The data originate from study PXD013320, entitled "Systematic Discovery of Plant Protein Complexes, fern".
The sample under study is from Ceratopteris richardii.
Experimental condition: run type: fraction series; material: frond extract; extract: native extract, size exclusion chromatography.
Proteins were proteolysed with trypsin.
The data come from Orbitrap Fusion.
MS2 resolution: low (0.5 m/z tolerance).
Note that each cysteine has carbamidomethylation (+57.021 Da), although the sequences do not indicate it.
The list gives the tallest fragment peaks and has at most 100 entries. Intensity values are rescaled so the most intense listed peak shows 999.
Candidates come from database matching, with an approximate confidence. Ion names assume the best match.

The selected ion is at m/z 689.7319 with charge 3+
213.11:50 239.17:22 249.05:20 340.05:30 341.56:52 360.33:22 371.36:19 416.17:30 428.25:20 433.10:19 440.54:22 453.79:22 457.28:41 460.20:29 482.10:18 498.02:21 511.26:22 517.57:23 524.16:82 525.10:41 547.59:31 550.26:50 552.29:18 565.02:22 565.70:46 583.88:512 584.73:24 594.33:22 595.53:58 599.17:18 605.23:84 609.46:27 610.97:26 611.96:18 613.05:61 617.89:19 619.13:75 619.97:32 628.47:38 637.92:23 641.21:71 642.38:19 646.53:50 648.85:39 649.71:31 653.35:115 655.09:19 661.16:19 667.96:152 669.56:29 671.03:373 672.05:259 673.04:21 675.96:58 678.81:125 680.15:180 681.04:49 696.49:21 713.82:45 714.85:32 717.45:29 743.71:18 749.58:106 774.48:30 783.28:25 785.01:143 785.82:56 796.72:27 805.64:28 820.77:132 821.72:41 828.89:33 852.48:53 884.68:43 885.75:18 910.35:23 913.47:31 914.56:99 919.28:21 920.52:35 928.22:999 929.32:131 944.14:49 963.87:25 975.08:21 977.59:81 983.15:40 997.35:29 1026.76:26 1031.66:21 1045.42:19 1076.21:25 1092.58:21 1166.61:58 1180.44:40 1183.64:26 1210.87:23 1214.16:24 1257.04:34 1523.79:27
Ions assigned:
* 717.45 = y7
* 678.81 = y13(2+)
* 749.58 = y15(2+)
* 785.01 = y16(2+)
* 820.77 = y17(2+)
* 884.68 = y18(2+)
* 928.22 = y19(2+)
* 977.59 = y20(2+)
* 213.11 = b2
* 428.25 = b4
* 1026.76 = b11
* 675.96 = b14(2+)
Candidate sequences: {"IVSQAAAASNLKPVTLELGGK": 0.99}
Elemental formula: C91H159N25O29 | Precursor mass error: +0.2 ppm | Protein match: Aldehyde dehydrogenase domain-containing protein (KP509_01G030900, A0A8T2VBX4) | Taxon: Ceratopteris richardii | Stretches of unproven order: S9-L11, K12-V14, T15-K21